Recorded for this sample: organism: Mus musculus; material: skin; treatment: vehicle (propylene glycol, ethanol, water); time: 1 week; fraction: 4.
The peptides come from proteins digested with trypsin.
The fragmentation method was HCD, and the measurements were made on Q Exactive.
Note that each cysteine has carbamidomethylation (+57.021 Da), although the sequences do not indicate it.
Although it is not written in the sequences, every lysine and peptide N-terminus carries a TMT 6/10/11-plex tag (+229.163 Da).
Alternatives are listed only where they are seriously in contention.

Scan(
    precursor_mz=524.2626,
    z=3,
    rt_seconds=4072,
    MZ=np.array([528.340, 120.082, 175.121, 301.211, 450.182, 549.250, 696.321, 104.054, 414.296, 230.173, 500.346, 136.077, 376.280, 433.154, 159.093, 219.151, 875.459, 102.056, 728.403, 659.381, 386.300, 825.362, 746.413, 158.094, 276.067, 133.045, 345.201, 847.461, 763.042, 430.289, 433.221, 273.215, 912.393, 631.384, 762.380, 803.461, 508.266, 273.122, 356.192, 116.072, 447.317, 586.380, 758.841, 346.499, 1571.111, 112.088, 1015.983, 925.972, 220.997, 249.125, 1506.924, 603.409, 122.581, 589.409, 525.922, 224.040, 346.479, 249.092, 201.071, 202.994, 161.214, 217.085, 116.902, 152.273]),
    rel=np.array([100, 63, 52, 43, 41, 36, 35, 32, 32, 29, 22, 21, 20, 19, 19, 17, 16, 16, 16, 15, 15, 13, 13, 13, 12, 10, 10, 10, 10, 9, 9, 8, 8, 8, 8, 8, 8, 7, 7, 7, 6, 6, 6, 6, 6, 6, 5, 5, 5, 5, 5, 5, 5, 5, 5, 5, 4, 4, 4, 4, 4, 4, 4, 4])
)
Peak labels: 102.056 Imm-E, 104.054 Imm-M, 112.088 Imm-R-NH3, 120.082 Imm-F, 133.045 Imm-C(cam), 158.094 y1-NH3, 175.121 y1, 217.085 int SE, 230.173 cleaved tag, 273.122 y2-NH3, 273.215 a1, 276.067 int CD, 301.211 b1, 386.300 a2, 414.296 b2, 433.154 y3-NH3, 450.182 y3, 500.346 a3, 528.340 b3, 549.250 y4, 631.384 a4, 659.381 b4, 696.321 y5, 728.403 b5-H2O, 746.413 b5, 825.362 y6, 847.461 a6, 875.459 b6, 912.393 y7
Peptide matches:
* ALNMSEFVCDR, confident
Modified residues: only the fixed ones | Formula: C63[13C]4H108N17[15N]O21S2 | Monoisotopic mass: 1569.7482 Da | Explained intensity: 73% | Bonds covered: 9 of 10 | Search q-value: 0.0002 | Protein: Ubiquitin carboxyl-terminal hydrolase 4 (Usp4, P35123) | Residues: 847-857 | Observed mass: 1569.766 Da